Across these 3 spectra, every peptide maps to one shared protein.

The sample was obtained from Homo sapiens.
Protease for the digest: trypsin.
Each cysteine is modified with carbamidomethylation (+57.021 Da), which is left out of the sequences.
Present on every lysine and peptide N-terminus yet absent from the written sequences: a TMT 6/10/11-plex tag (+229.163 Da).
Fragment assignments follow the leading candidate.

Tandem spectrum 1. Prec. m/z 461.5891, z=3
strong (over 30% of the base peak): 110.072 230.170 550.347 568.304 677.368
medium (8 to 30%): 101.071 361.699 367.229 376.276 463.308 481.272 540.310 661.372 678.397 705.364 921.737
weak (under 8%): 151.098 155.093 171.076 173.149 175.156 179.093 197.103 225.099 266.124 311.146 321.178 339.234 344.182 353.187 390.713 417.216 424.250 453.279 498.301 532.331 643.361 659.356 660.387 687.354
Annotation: 376.276 -> y1 +K | 463.308 -> y2 +S | 678.397 -> y4 +QS | 367.229 -> b1 +H | 424.250 -> b2 +G | 481.272 -> b3 +G | 568.304 -> b4 +S | 705.364 -> b5 +H | 353.187 -> b5^2+ | 417.216 -> b6^2+ +Q | 532.331 -> y3-18 | 660.387 -> y4-18 | 661.372 -> y4-17 | 687.354 -> b5-18 | 344.182 -> b5-18^2+ | 339.234 -> a1 | 453.279 -> a3 | 540.310 -> a4 | 677.368 -> a5 | 197.103 -> int. SH-28 | 225.099 -> int. SH | 266.124 -> int. HQ | 101.071 -> imm(Q) | 110.072 -> imm(H) | 230.170 -> intact tag
Plausible peptides:
1. HGGSHQSSK, secure, 99%

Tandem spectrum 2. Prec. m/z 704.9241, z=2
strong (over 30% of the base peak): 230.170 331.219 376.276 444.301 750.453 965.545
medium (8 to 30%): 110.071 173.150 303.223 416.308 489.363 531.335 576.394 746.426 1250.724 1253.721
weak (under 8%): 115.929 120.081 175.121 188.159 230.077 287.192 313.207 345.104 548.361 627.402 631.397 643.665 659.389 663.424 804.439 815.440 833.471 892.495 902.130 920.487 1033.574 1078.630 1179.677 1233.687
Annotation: 376.276 -> y1 +K | 489.363 -> y2 +L | 576.394 -> y3 +S | 663.424 -> y4 +S | 750.453 -> y5 +S | 965.545 -> y7 +SQ | 1078.630 -> y8 +I | 331.219 -> b1 +T | 444.301 -> b2 +I | 531.335 -> b3 +S | 659.389 -> b4 +Q | 746.426 -> b5 +S | 833.471 -> b6 +S | 920.487 -> b7 +S | 1033.574 -> b8 +L | 815.440 -> b6-18 | 303.223 -> a1 | 416.308 -> a2 | 631.397 -> a4 | 892.495 -> a7 | 230.170 -> intact tag
Plausible peptides:
1. TISQSSSLK, secure, 99%

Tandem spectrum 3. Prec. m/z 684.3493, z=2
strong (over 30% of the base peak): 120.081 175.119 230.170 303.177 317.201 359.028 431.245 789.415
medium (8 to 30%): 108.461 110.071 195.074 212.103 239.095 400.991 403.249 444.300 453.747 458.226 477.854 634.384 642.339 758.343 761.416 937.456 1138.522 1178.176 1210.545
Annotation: 175.119 -> y1 +R | 303.177 -> y2 +Q | 937.456 -> y7 | 317.201 -> b1 +S | 431.245 -> b2 +N | 642.339 -> b4 +PN | 789.415 -> b5 +F | 403.249 -> a2 | 761.416 -> a5 | 212.103 -> int. NP | 120.081 -> imm(F) | 230.170 -> intact tag
Plausible peptides:
1. SNPNFFEQR, secure, 99%

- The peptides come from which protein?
  AF4/FMR2 family member 4 (AFF4, Q9UHB7).

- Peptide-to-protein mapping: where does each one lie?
  SNPNFFEQR (90-98), HGGSHQSSK (99-107), TISQSSSLK (834-842).

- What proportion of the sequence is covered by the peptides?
  27/1163 residues (2%).